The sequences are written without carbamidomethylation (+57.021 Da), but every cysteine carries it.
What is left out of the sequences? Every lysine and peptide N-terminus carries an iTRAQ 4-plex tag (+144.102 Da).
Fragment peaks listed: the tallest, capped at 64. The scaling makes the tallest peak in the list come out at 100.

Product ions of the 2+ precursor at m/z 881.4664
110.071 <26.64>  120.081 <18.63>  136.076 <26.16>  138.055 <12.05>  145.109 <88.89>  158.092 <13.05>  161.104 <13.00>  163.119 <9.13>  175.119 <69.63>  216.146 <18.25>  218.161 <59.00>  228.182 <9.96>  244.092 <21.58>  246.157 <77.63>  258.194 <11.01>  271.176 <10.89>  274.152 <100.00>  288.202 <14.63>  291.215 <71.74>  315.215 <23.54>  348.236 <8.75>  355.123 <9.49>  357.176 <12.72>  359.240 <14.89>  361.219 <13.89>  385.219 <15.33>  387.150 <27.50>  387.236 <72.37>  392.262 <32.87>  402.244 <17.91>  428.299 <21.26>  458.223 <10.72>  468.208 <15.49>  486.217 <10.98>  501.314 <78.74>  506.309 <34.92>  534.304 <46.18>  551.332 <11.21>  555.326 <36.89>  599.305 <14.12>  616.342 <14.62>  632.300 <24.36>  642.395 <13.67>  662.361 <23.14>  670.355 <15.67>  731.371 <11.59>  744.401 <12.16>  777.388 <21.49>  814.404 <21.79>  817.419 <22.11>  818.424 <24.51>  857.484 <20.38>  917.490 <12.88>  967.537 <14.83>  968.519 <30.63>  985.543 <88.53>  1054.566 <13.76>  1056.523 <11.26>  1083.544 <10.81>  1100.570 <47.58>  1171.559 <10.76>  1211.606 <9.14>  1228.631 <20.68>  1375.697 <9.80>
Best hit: ELFQN(+0.98)QLQDVNLR, 99%
PTMs: deamidation on N5; Mass error: +0.2 ppm; Source protein: Dipeptidase 3 (Dpep3, Q9DA79); Location: 103-115; Species: Mus musculus; Precursor neutral mass: 1760.918 Da; Residues whose order the peaks leave open: none
Labelled peaks:
120.081: Imm-F
145.109: intact tag
158.092: y1-NH3
175.119: y1
244.092: internal-QN(+0.98)
246.157: a1
271.176: y2-NH3
274.152: b1
288.202: y2
357.176: internal-N(+0.98)QL
359.240: a2
385.219: y3-NH3
387.236: b2
402.244: y3
501.314: y4
506.309: a3
534.304: b3
616.342: y5
662.361: b4
744.401: y6
777.388: b5
857.484: y7
967.537: y8-H2O
968.519: y8-NH3
985.543: y8
1083.544: y9-NH3
1100.570: y9
1211.606: y10-NH3
1228.631: y10
1375.697: y11

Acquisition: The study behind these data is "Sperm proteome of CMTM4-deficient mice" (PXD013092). The origin of the sample is Mus musculus. The sample: material: sperm; itraq mix: Cmtm4 knockout and wild type. Proteolytic enzyme: trypsin. Acquisition instrument: Q Exactive.